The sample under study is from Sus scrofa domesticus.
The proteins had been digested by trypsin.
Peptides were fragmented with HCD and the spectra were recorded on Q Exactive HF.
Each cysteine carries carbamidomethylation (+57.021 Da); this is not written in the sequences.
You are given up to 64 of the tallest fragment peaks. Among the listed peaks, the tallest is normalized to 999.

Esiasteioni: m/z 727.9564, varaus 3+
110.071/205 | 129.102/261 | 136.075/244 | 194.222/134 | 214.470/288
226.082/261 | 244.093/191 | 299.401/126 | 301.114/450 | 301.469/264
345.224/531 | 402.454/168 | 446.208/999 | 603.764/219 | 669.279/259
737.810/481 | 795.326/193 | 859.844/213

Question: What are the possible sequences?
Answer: [Acetyl]-SNGYEDHMAEDCRDDIGR, secure, 99%

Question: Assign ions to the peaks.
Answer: 446.208 y7^2; 345.224 y3; 737.810 y12^2; 301.114 b3; 226.082 b2-H2O; 669.279 y11^2; 136.075 imm(Y); 603.764 y10^2; 859.844 y14^2; 110.071 imm(H); 795.326 y13^2; 244.093 b2